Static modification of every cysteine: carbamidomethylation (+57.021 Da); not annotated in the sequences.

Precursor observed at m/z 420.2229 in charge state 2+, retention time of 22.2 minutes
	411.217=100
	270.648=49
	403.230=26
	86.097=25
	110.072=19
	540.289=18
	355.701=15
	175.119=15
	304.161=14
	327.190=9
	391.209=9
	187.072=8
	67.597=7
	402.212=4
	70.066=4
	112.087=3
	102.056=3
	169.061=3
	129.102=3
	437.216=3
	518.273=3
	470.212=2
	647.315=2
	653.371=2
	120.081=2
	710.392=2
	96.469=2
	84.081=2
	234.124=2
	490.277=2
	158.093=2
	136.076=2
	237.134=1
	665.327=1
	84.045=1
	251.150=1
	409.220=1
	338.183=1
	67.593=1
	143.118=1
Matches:
* EGLHVER - 99%
Mods: none; Calculated mass: 838.4297 Da; Precursor error: +1.8 ppm; Bonds covered: 6 of 6; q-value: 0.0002; Protein's organism: Pristionchus pacificus; Neutral mass: 838.431 Da
Fragment annotation: 175.119 y1; 304.161 y2; 403.230 y3; 540.289 y4; 270.648 y4 2+; 653.371 y5; 327.190 y5 2+; 710.392 y6; 355.701 y6 2+; 187.072 b2; 437.216 b4; 665.327 b6; 158.093 y1-NH3; 169.061 b2-H2O; 518.273 b5-H2O; 647.315 b6-H2O; 102.056 a1; 409.220 a4; 411.217 precursor-H2O 2+; 237.134 internal-HV; 251.150 internal-LH; 84.045 E-H2O immonium; 86.097 L/I immonium; 110.072 H immonium; 112.087 R-NH3 immonium

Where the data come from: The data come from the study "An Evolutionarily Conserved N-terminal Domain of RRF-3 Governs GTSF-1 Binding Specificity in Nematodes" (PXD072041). Species in the dataset: Caenorhabditis briggsae and Pristionchus pacificus. Experimental condition: material: whole animals (gravid adults); genotype: wild type; treatment: IgG control (rabbit IgG); time: adult; extract: immunoprecipitation. Proteins were subjected to digestion with trypsin. How were the spectra acquired? On Q Exactive Plus, using HCD.